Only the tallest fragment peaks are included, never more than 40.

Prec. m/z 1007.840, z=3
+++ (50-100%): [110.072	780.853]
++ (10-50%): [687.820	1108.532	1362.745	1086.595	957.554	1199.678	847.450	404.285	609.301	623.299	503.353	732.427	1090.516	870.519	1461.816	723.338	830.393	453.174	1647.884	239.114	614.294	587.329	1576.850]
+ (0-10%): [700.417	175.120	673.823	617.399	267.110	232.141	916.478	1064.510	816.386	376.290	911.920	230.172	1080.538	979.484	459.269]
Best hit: [TMTpro]-VVNDDC[Carbamidomethyl]THEADVYIESGIIQQVGR [99%]
Modifications: a TMTpro tag on the N-terminus and carbamidomethylation on C6
Matched intensity: 91%
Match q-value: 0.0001
Protein: Dihydropyrimidinase-related protein 5 (Dpysl5, Q9EQF6)
Location: 17-40
Organism: Mus musculus
Observed mass: 3020.498 Da
Order taken from the database: C6-T7, G17-I18, Q21-V22
Peak labels:
m/z 110.072: H immonium
m/z 175.120: y1+
m/z 232.141: y2+
m/z 239.114: int. TH
m/z 267.110: int. HE
m/z 376.290: a1+
m/z 404.285: b1+
m/z 453.174: int. HEAD
m/z 459.269: y4+
m/z 503.353: b2+
m/z 587.329: y5+
m/z 614.294: b8-H2O++
m/z 617.399: b3+
m/z 623.299: b8++
m/z 687.820: b9++
m/z 700.417: y6+
m/z 723.338: b10++
m/z 732.427: b4+
m/z 780.853: b11++
m/z 830.393: b12++
m/z 847.450: b5+
m/z 870.519: y8+
m/z 911.920: b13++
m/z 957.554: y9+
m/z 1080.538: a7+
m/z 1086.595: y10+
m/z 1090.516: b7-H2O+
m/z 1108.532: b7+
m/z 1199.678: y11+
m/z 1362.745: y12+
m/z 1461.816: y13+
m/z 1576.850: y14+
m/z 1647.884: y15+

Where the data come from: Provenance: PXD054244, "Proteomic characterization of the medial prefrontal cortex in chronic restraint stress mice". Species of origin: Mus musculus. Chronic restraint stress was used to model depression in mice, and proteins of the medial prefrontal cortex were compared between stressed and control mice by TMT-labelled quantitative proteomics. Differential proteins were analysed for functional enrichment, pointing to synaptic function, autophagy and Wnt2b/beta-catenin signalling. Sample conditions: material: medial prefrontal cortex. The digesting enzyme was trypsin. What were the spectra measured on? Orbitrap Fusion Lumos.